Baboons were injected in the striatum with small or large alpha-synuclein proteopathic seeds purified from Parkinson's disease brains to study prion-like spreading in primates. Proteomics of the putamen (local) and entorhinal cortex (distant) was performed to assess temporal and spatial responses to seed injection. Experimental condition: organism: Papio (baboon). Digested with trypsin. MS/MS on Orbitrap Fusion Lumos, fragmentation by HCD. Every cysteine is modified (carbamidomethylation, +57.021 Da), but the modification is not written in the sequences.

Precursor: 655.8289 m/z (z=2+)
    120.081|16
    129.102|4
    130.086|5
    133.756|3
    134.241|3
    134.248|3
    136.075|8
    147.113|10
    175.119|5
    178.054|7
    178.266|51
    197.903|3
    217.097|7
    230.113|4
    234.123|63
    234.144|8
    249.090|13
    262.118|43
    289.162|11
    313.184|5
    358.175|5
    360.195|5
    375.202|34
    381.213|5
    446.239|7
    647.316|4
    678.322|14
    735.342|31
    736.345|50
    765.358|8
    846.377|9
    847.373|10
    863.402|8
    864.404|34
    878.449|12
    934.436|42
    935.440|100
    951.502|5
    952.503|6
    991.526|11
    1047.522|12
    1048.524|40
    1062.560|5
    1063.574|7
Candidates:
1. M(ox)TAILTTDVSDK	probable, 90%
PTMs: oxidation on M1; Monoisotopic mass: 1309.6435 Da; Backbone bonds with an ion: 6 of 11; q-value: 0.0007; Protein: Ankyrin 2 (ANK2, A0A2I3MZ30); Position in protein: 1544-1555; Neutral mass: 1309.643 Da; Residues whose order the peaks leave open: M1-T2, T6-D8, V9-D11
Assigned peaks:
ion	m/z
b2	249.090
y8	878.449
y9	991.526
y1	147.113
y7	765.358
b8	863.402
y1-NH3	130.086
y10	1062.560
precursor-NH3^2+	647.316
y1-H2O	129.102
Looks chimeric with: NFIAQGPYENR [z=2] - y1 175.119, b2 262.118, y2 289.162, b3 375.202, b4 446.239, y5 678.322, y6 735.342, y8 934.436, y9 1047.522